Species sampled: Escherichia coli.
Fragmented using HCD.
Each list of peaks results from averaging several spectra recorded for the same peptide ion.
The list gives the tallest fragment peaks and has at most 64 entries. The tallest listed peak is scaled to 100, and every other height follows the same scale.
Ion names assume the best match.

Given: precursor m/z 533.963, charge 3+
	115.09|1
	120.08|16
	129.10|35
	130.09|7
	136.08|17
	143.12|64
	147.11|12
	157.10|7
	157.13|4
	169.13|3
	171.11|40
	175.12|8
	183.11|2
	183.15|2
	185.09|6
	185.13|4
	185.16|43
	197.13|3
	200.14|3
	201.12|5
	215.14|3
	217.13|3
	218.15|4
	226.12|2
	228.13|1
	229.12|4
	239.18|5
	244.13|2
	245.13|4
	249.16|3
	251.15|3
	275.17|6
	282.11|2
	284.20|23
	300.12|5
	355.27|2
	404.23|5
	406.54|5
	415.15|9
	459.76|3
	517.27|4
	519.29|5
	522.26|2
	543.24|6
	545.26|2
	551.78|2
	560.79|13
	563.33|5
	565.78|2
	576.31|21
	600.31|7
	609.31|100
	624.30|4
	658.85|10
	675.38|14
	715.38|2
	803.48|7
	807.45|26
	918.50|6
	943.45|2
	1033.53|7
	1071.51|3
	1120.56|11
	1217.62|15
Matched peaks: y1 +K at 147.11, y2 +A at 218.15, y3 +G at 275.17, y5 +PF at 519.29, y6 +G at 576.31, y7 +V at 675.38, y8 +K at 803.48, y9 +D at 918.50, y9(2+) at 459.76, y10 +D at 1033.53, y10(2+) at 517.27, y11 +S at 1120.56, y11(2+) at 560.79, y12 +P at 1217.62, y12(2+) at 609.31, y13(2+) +V at 658.85, y14(2+) +L at 715.38, b2 +AV at 171.11, b3 +L at 284.20, y1-H2O at 129.10, y1-NH3 at 130.09, y2-H2O at 200.14, y2-NH3 at 201.12, y4-H2O at 404.23, y11-H2O(2+) at 551.78, y12-H2O(2+) at 600.31, a2 at 143.12, int VG at 157.10, int VP-CO at 169.13, int PS at 185.09, int VP at 197.13, int PF-CO at 217.13, int DK at 244.13, int PF at 245.13, int PSD-H2O at 282.11, int PSD at 300.12, int PSDD at 415.15, int PSDDK at 543.24, immonium F at 120.08
Best candidate: AVLVPSDDKVGPFGAK (99%)
Formula: C73H118N18O22; Theoretical neutral mass: 1598.8668 Da; Matched intensity: 76%; Cleavages seen: 13 of 15; Taxon: Escherichia coli; Order not shown by the fragments: A1-V2, P12-F13